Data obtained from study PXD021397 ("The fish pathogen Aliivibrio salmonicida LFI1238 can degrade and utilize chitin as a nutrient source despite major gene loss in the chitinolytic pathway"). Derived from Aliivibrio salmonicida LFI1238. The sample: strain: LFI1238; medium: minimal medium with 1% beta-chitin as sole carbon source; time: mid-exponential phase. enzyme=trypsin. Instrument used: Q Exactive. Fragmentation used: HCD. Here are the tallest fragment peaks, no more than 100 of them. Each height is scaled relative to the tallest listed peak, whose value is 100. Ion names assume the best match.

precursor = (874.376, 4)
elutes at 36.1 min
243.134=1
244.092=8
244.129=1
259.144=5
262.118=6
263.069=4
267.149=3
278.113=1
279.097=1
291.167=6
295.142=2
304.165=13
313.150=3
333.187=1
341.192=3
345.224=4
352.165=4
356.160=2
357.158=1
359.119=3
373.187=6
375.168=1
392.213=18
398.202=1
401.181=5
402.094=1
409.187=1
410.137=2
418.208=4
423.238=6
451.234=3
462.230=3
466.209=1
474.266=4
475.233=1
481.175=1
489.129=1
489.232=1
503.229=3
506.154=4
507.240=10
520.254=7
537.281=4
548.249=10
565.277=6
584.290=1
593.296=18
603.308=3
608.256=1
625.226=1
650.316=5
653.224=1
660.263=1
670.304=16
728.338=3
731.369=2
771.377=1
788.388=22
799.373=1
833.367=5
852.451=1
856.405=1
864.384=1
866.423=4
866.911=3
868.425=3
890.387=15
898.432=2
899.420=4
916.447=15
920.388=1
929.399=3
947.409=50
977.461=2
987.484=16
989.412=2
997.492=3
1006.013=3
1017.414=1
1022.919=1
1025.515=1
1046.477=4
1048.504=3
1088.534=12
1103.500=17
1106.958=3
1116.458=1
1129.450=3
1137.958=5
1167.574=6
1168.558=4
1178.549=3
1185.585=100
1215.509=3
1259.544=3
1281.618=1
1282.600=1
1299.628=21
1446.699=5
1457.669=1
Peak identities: b2 (244.09); int. VSG (244.13); int. GGY (278.11); y3 (291.17); b3 (359.12); y4 (392.21); int. DM(+15.99)F (410.14); int. DM(+15.99)FA (481.18); b4-NH3 (489.13); y5-H2O (489.23); b4 (506.15); y5 (507.24); a5 (625.23); b5 (653.22); b6-CH4SO (660.26); y6 (670.30); y7 (833.37); y8 (890.39); y9-H2O (929.40); y9 (947.41); y10 (1046.48); y11 (1103.50); b20-H2O^2+ (1137.96)
Top hit: NEDM(+15.99)FAFDSM(+15.99)HKDQFSVSGSVGVGGYYDTGSK
Certainty: 90%
Modifications: oxidation on M4 and oxidation on M10
Molecular formula: C150H216N38O55S2
Explained intensity: 30%
Precursor neutral mass: 3493.475 Da
Stretches of unproven order: N1-E2, A6-V21, G30-K32